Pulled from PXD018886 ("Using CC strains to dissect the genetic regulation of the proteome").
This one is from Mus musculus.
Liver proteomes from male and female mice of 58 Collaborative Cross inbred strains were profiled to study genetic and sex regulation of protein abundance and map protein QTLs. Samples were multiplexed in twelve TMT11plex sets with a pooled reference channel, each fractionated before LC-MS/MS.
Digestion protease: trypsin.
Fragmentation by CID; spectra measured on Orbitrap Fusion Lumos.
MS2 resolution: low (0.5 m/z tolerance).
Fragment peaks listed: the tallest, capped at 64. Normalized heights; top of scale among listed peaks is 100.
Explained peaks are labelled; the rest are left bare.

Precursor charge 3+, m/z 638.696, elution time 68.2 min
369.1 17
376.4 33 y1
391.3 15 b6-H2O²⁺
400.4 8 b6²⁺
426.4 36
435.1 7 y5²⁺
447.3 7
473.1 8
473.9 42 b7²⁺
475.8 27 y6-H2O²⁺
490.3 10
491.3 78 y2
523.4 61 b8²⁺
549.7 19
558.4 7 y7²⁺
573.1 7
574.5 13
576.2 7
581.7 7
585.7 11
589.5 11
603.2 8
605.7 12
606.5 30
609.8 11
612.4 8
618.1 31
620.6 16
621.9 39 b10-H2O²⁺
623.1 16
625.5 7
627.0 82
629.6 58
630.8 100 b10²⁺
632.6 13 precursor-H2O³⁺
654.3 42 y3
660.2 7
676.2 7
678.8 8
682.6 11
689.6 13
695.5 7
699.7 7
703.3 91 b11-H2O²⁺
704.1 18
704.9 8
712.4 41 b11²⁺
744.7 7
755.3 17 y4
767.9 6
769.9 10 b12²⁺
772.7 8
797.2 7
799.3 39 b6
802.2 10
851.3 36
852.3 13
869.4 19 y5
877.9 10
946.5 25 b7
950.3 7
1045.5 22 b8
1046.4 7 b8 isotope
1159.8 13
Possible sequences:
* (+229.16)-LQAGTVFVNTYN(+0.98)K(+229.16) (99%)
Modified residues: a TMT 6/10/11-plex tag on the N-terminus, deamidation on N12 and a TMT 6/10/11-plex tag on K13
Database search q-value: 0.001
Source protein: Cytosolic 10-formyltetrahydrofolate dehydrogenase (Aldh1l1, Q8R0Y6)
Protein positions: 853-865
Organism: Mus musculus
Precursor neutral mass: 1913.066 Da
Order not shown by the fragments: L1-V6